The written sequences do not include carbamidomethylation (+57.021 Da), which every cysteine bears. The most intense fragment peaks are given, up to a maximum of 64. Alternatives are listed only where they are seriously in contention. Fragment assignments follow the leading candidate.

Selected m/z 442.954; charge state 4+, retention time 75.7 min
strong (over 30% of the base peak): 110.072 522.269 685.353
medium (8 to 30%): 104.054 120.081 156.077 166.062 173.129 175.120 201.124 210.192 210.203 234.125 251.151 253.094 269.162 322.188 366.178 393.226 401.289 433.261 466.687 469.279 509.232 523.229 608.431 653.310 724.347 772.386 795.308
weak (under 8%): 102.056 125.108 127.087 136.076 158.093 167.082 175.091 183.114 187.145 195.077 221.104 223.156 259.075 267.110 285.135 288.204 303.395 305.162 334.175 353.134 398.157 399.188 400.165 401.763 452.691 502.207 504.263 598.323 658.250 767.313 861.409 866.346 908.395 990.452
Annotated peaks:
ion	m/z
y1	175.12
y2	322.19
y3	393.23
y4	522.27
y5	653.31
y6	724.35
y7	861.41
y8	990.45
b2	251.15
b3	366.18
b7	908.40
b8^2	523.23
y1-NH3	158.09
y2-NH3	305.16
y4-H2O	504.26
a2	223.16
internal-HD	253.09
internal-HE	267.11
internal-FH	285.14
internal-HDF	400.17
immonium E	102.06
immonium M	104.05
immonium H	110.07
immonium F	120.08
Best hit: LHDFHEEHAMEAFR (prob. 0.99)
Intensity explained: 51%
Bonds covered: 10 of 13
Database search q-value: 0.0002
Residues whose order the peaks leave open: L1-H2, F4-E6

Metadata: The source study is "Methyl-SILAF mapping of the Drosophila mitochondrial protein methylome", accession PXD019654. Sample source (organism): Drosophila melanogaster. The protease used was trypsin. Fragmentation technique: HCD.